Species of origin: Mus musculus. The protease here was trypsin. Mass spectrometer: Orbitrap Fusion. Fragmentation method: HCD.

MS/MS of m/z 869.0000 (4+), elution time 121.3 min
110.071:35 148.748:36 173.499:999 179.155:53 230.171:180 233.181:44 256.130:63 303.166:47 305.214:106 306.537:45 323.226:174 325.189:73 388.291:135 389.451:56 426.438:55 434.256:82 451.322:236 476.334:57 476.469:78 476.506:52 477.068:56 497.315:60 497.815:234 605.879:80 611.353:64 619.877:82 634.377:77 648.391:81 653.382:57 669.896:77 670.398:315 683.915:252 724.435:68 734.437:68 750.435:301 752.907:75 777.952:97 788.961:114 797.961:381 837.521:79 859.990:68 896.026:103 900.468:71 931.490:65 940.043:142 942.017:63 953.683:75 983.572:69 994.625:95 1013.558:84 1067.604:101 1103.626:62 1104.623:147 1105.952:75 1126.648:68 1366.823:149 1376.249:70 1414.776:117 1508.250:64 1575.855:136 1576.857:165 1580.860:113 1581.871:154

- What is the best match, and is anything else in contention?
  (+304.21)-EQK(+304.21)PFTPASPVQSTPSK(+304.21)PSDK(+304.21)
ID confidence: near certain, 99%
Could also be: nothing close

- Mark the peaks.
    256.130 internal PAS
  305.214 intact tag
  325.189 internal PVQ
  434.256 b1
  451.322 y1
  497.815 b3(2+)
  619.877 b5(2+)
  653.382 y3
  670.398 b6(2+)
  683.915 y7(2+)
  734.437 y8(2+)
  750.435 y4
  777.952 y9(2+)
  788.961 b9-H2O(2+)
  797.961 b9(2+)
  896.026 b11(2+)
  940.043 y12(2+)
  983.572 y13(2+)
  994.625 b3
  1067.604 y15(2+)
  1366.823 y7

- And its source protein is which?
  Calpastatin (Cast, P51125), residues 211 to 231.